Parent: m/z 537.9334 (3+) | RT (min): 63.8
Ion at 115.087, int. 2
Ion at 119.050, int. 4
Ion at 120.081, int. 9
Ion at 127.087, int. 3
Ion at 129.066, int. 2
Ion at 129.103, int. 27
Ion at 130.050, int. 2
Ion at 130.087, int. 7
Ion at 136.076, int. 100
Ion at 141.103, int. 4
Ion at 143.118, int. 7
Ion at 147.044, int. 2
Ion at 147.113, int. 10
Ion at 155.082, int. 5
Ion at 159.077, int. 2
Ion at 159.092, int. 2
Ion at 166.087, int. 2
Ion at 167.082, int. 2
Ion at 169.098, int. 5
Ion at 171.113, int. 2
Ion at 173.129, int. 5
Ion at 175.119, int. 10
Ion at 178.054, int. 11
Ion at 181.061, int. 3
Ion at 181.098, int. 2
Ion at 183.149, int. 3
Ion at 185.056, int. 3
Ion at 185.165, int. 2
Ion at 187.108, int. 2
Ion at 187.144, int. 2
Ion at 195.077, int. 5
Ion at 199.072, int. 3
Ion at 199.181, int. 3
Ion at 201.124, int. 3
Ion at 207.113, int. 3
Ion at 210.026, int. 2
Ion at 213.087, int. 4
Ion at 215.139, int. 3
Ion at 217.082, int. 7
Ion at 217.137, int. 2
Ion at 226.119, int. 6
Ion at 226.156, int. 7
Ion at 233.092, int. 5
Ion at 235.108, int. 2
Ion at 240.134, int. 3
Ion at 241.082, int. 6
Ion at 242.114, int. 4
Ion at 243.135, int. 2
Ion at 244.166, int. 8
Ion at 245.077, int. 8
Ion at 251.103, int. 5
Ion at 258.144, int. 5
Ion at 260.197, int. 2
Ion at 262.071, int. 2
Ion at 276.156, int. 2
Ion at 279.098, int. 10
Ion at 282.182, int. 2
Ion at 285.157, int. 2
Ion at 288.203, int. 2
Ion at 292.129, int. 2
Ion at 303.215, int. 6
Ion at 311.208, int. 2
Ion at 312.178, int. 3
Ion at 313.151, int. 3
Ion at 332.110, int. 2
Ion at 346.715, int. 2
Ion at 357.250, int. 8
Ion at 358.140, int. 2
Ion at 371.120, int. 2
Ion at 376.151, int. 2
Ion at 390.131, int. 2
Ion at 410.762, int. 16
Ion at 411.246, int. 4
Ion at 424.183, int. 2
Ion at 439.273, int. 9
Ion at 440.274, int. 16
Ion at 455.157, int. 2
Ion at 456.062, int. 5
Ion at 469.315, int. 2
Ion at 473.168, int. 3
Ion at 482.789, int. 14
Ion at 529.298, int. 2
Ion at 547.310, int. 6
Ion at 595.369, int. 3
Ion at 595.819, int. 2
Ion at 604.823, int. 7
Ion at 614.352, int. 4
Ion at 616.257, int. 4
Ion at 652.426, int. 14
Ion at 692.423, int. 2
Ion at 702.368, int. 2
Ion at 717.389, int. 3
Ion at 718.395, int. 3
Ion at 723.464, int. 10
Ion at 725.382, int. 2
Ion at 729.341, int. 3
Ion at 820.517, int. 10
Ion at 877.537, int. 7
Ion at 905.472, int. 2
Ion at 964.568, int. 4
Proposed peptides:
1. (-17.03)-QEYDESGPAIVHRK	confident
Mods: cyclisation to pyroglutamate on the N-terminus; Monoisotopic mass: 1610.7689 Da; Error: +5.9 ppm; Order not shown by the fragments: Q1-E2, I10-V11
Ion assignments:
y1 147.113
y2 303.215
y3 440.274
y5 652.426
y6 723.464
y7 820.517
y7++ 410.762
y8 877.537
y8++ 439.273
y9 964.568
y9++ 482.789
y10++ 547.310
y11++ 604.823
b2 241.082
y1-H2O 129.103
y1-NH3 130.087
y11-H2O++ 595.819
a2 213.087
a3 376.151
internal GP-CO 127.087
internal PA-CO 141.103
internal GP 155.082
internal PA 169.098
internal ES-H2O 199.072
internal ES 217.082
internal GPA 226.119
internal SGP 242.114
internal DE 245.077
internal YD-CO 251.103
internal YD 279.098
internal PAI 282.182
internal SGPA 313.151
internal DES 332.110
immonium Y 136.076

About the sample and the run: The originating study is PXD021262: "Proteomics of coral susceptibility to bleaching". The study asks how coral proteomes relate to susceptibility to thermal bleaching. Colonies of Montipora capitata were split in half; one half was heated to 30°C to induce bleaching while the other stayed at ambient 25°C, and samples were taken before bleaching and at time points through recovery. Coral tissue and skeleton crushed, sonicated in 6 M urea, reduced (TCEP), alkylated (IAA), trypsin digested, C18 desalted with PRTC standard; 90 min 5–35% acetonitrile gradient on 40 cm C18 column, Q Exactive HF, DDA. Conditions of this sample: organism: Montipora capitata; material: coral tissue and skeletal matrix. Proteins were cut into peptides with trypsin. The spectra were recorded with HCD fragmentation.